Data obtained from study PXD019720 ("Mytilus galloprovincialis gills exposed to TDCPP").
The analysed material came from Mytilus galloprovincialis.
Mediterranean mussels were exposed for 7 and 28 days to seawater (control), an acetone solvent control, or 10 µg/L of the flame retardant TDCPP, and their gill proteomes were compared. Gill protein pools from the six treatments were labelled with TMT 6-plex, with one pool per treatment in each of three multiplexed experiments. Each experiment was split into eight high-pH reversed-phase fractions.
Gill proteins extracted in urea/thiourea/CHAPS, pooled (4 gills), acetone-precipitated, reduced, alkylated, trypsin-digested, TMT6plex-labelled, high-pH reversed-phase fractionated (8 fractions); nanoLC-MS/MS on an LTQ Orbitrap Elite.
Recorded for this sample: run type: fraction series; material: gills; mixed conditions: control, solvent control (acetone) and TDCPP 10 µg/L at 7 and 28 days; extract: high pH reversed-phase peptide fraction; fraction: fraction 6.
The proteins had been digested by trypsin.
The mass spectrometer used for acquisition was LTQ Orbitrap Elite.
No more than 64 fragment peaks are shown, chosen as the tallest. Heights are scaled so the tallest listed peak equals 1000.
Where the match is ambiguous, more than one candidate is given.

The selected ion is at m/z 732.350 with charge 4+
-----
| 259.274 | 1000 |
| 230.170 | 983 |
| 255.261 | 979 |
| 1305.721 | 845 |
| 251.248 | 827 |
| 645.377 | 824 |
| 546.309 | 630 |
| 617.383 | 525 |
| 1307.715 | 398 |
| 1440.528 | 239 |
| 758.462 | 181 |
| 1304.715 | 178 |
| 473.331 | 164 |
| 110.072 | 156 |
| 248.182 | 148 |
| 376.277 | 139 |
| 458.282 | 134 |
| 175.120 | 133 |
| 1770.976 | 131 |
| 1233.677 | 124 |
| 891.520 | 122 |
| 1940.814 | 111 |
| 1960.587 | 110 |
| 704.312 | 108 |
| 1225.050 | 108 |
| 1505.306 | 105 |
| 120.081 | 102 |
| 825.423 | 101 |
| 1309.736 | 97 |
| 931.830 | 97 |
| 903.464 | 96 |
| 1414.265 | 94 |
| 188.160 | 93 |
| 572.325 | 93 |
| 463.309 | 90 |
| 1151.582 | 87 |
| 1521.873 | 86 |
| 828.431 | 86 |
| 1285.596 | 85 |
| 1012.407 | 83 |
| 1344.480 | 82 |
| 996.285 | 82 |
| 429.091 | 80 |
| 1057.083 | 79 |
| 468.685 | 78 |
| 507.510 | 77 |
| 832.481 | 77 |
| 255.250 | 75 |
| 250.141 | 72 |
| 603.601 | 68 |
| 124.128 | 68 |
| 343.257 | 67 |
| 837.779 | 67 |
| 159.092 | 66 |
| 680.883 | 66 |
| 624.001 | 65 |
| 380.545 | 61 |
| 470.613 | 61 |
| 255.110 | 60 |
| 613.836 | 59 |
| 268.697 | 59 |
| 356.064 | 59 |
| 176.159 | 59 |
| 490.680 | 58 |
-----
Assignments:
* 175.120 = y1+
* 704.312 = y5+
* 546.309 = b4+
* 645.377 = b5+
* 758.462 = b6+
* 1940.814 = y13-NH3+
* 617.383 = a5+
* 120.081 = immonium F
* 159.092 = immonium W
* 230.170 = whole tag
Top hit: (tmt)-GTTGVLPNC(cam)K(tmt)PC(cam)GDC(cam)FNNWDR (fairly confident, 90%)
Elemental formula: C118[13C]8H194N34[15N]2O38S3; Theoretical neutral mass: 2925.3726 Da; Matched intensity: 30%; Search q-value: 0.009; Protein: Laminin, beta 1 (MGAL_10B068290, A0A8B6D042); Location: 1151-1171; Taxon: Mytilus galloprovincialis; Neutral mass: 2925.371 Da; Order not shown by the fragments: G1-G4, P7-F16, N17-D20